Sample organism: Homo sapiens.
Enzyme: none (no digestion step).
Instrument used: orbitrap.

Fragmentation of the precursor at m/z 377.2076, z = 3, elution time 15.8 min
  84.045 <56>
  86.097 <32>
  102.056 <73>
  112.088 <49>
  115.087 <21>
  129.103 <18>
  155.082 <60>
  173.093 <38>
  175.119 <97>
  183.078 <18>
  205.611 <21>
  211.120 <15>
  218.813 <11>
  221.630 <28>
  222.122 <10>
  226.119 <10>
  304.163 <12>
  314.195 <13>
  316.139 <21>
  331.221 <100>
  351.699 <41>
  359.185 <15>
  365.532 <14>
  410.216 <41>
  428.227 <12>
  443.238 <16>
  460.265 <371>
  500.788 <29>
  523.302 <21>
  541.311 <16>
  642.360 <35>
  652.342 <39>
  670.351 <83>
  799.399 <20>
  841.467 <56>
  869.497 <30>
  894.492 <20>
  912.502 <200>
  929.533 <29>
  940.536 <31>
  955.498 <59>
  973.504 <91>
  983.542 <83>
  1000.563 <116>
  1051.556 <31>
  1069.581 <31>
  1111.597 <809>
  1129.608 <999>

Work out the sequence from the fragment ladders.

Taking the precursor at m/z 377.2076 with its charge of 3+, we get a neutral mass of 1128.601 Da.

Reading from the C-terminal end, the y series starts at water plus a proton (19.018):
y1 175.119: +156.101 = R
y2 331.221: +156.102 = R
y3 460.265: +129.044 = E
y? 929.533: +469.268 = a gap that this step does not resolve
y? 1000.563: +71.030 = A
Going from the last y ion to the whole peptide (MH+): 129.05 = E

The b ions, taken from the N-terminus, build up from a proton (1.007):
b? 428.227: +427.220 = a gap that this step does not resolve
b? 541.311: +113.084 = L/I
b? 670.351: +129.040 = E
b? 799.399: +129.048 = E
b? 955.498: +156.099 = R
Taking water and the last b ion from MH+ leaves 156.10 = R

Between the cleavages of b 428.227 and y 929.533, by the precursor mass: 227.14 = a gap consistent with A + R, or K + V, or L/I + N, or Q + V

These steps get as far as EA{227.14}LEERR, leaving the gaps open. Mass does not tell L from I, so L stands for either.

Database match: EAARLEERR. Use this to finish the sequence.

AR accounts for the 227.14 gap (calc. 227.138).
Its calculated mass is 1128.600 Da, and the precursor gives 1128.601.

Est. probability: 0.99
Peak annotations:
precursor	1129.61
y3	460.27
y7-NH3	912.50
y8	1000.56
y2	331.22
y1	175.12
b6	670.35
y8-NH3	983.54
a1	102.06
b8	955.50
immonium E-H2O	84.05
y6-NH3	841.47
immonium R-NH3	112.09
y5++	351.70
b4-H2O	410.22
b6-H2O	652.34
a2	173.09
a6	642.36
immonium L/I	86.10
y8++	500.79
y7	929.53
y3-H2O++	221.63
b5-H2O	523.30
b4-H2O++	205.61
b7	799.40
b2-H2O	183.08
b5	541.31
y3-NH3	443.24
y2-NH3	314.20
b4	428.23
y3-NH3++	222.12